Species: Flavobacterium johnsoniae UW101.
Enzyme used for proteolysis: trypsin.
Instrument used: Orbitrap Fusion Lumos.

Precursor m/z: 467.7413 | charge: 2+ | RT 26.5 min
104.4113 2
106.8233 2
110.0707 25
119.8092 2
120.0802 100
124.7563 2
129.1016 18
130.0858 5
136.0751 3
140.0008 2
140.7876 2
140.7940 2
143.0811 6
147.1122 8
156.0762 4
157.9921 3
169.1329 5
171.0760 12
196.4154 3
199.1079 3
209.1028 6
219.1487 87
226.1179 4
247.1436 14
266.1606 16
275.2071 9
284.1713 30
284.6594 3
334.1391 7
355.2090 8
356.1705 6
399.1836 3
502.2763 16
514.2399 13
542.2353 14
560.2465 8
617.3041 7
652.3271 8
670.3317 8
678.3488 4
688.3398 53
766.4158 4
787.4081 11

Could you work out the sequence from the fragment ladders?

Precursor: m/z 467.7413; charge: 2+; neutral mass: 933.468 Da.

Stepping through the y ions from the C-terminus, beginning from water plus a proton (19.018):
y1 147.1122: +128.0944 = K
y2 284.1713: +137.0591 = H
y3 355.2090: +71.0377 = A
y4 502.2763: +147.0673 = F
y5 617.3041: +115.0278 = D
y6 688.3398: +71.0357 = A
y7 787.4081: +99.0683 = V
Spacing between the final y ion and MH+: 147.07 = F

Answer: the peptide is FVADFAHK, with calculated mass 933.471 Da.

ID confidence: 99%
Interpreted peaks:
mz,ion
110.07,imm. H
120.08,imm. F
129.10,y1-H2O+
130.09,y1-NH3+
147.11,y1+
209.10,int AH
219.15,a2+
247.14,b2+
266.16,y2-H2O+
284.17,y2+
334.14,int ADF
355.21,y3+
356.17,int FAH
502.28,y4+
617.30,y5+
670.33,y6-H2O+
688.34,y6+
787.41,y7+